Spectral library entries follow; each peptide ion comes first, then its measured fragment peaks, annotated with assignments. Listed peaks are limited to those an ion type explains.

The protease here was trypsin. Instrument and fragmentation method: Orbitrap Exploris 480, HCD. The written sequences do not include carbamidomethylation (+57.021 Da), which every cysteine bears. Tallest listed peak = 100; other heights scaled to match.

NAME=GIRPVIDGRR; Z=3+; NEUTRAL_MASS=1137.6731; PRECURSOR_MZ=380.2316
112.086; 7.2 <imm R-17>
143.117; 24.1 <a2>
158.091; 2.6 <y1-17>
171.112; 3.8 <b2>
175.118; 19.6 <y1>
186.110; 3.8 <y3-17^2>
194.624; 100.0 <y3^2>
243.133; 2.7 <y4-18^2>
243.624; 2.0 <y4-17^2>
327.213; 7.9 <b3>
371.214; 4.0 <y3-17>
406.739; 12.6 <y7^2>
425.240; 2.1 <internal PVID>
476.277; 4.5 <y8-17^2>
486.239; 5.3 <y4-17>
495.337; 3.8 <a5>
523.333; 10.1 <b5>
751.443; 23.6 <b7>
Reliability: probable

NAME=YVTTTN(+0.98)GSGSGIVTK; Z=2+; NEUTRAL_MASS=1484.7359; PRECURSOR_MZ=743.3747
129.102; 11.8 <y1-18>
130.086; 9.0 <y1-17>
136.075; 72.8 <imm Y>
147.112; 12.6 <y1>
185.092; 18.3 <internal TT-18>
201.123; 6.7 <internal VT>
203.103; 12.4 <internal TT>
230.148; 2.4 <y2-18>
235.144; 100.0 <a2>
240.134; 2.6 <internal SGI-18>
248.160; 14.4 <y2>
258.143; 1.7 <internal SGI>
263.139; 44.5 <b2>
274.101; 1.6 <internal TN(+0.98)G>
346.177; 7.5 <b3-18>
347.228; 11.7 <y3>
364.186; 12.0 <b3>
447.224; 5.5 <b4-18>
460.308; 2.0 <y4>
465.231; 1.8 <b4>
502.256; 3.0 <y11-18^2>
511.262; 8.0 <y11^2>
517.335; 5.9 <y5>
548.267; 1.8 <b5-18>
604.365; 2.7 <y6>
661.386; 10.1 <y7>
748.421; 9.5 <y8>
805.439; 23.6 <y9>
902.448; 4.2 <y10-18>
920.466; 46.1 <y10>
1003.508; 6.1 <y11-18>
1021.514; 34.1 <y11>
1122.559; 19.7 <y12>
1205.606; 4.8 <y13-18>
1206.580; 3.0 <y13-17>
1223.606; 31.1 <y13>
Reliability: secure

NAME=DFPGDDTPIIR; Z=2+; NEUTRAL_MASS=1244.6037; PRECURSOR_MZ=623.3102
120.080; 48.5 <imm F>
175.118; 25.5 <y1>
235.106; 76.3 <a2>
263.101; 11.2 <b2>
270.107; 21.6 <internal PGD>
385.132; 18.4 <internal PGDD>
483.254; 9.9 <y9-18^2>
486.182; 5.9 <internal PGDDT>
492.258; 86.7 <y9^2>
498.337; 33.5 <y4>
599.383; 40.6 <y5>
714.410; 23.4 <y6>
829.436; 27.8 <y7>
868.446; 5.2 <y8-18>
886.456; 100.0 <y8>
983.508; 56.8 <y9>
Reliability: secure

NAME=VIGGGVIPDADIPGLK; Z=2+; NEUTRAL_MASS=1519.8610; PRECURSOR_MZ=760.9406
129.102; 58.4 <y1-18>
130.086; 15.1 <y1-17>
147.112; 30.6 <y1>
185.164; 77.4 <a2>
213.159; 26.0 <b2>
214.119; 9.3 <internal GGV>
228.133; 7.5 <internal IGG>
260.196; 8.9 <y2>
268.163; 8.6 <internal IPG>
270.180; 6.3 <b3>
271.139; 46.7 <internal GGGV>
285.155; 7.3 <internal IGGG>
356.230; 20.3 <a5>
384.223; 30.0 <b5>
399.148; 18.8 <internal PDAD>
414.269; 100.0 <y4>
455.295; 17.5 <a6>
483.290; 22.5 <b6>
512.229; 14.7 <internal PDADI>
527.351; 14.8 <y5>
925.494; 93.2 <y9>
1038.573; 26.8 <y10>
1308.703; 26.5 <y14>
Reliability: secure